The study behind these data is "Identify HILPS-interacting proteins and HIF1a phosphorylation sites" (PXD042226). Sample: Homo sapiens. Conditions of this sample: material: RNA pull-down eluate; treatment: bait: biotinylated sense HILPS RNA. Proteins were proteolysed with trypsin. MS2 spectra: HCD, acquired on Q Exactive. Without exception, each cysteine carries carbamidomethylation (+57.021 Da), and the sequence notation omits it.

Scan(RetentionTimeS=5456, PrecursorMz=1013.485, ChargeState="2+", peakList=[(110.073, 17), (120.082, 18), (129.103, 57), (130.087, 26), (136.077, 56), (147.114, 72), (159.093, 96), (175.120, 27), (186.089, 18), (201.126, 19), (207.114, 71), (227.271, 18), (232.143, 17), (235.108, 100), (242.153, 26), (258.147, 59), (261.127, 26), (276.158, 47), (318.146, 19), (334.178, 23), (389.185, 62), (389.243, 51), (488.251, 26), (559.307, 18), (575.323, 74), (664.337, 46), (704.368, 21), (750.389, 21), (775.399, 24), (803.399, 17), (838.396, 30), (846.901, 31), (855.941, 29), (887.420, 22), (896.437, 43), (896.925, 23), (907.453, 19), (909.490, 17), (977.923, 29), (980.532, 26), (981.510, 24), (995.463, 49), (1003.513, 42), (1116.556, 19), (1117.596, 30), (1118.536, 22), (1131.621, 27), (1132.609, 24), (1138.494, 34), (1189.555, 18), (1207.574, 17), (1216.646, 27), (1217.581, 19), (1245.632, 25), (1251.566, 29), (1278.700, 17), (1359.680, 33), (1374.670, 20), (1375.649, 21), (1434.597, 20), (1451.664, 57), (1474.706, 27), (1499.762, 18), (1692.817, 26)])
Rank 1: AYVW[+31.9898]DNNKDLAEWLEK 0.90
PTMs: dioxidation on W4
Intensity explained: 60%
Bonds covered: 14 of 15
From protein: Acetyl-CoA carboxylase 1 (ACACA, Q13085)
Protein's organism: Homo sapiens
Observed mass: 2024.955 Da
Stretches of unproven order: A1-Y2
Fragment assignments:
235.108,b2
159.093,Imm-W
575.323,y4
147.114,y1
207.114,a2
258.147,y2-H2O
1451.664,b12
129.103,y1-H2O
136.077,Imm-Y
389.243,y3
276.158,y2
896.437,y14 2+
1003.513,y8
1138.494,b9
1359.680,y11
846.901,y13 2+
838.396,y13-NH3 2+
1251.566,b10
1474.706,y12
1131.621,y9
1692.817,y13
130.087,y1-NH3
1245.632,y10
775.399,y6
334.178,b3
887.420,y14-H2O 2+
704.368,y5
1434.597,b12-NH3
318.146,int. VW[+31.9898]